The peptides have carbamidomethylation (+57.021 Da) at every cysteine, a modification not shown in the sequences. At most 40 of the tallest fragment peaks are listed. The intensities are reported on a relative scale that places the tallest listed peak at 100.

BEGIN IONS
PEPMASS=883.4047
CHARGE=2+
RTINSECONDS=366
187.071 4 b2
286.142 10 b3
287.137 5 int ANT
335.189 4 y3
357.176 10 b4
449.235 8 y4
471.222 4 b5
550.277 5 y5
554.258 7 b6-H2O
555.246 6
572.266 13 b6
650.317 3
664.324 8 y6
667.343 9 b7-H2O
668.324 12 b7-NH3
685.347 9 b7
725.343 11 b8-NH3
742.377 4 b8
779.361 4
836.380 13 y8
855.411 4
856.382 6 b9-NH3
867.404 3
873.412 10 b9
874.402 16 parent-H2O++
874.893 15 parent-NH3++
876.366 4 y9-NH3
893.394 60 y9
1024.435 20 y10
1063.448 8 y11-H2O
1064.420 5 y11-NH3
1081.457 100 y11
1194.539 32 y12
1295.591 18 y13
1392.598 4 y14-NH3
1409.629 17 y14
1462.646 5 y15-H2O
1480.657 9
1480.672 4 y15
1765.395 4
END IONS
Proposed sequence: DAVANTLGMGGDNTNTSK - confident, 99%
Modified residues: none
Formula: C69H116N22O30S
Precursor error: +0.0 ppm
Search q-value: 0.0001
Measured neutral mass: 1764.795 Da

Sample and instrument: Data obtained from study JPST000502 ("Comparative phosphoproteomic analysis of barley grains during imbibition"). The sample: organism: Hordeum vulgare; strain: Golden Promise; material: embryo; extract: phosphopeptide enrichment (HAMMOC, titania). The digestion used trypsin. What were the spectra measured on? TripleTOF 5600.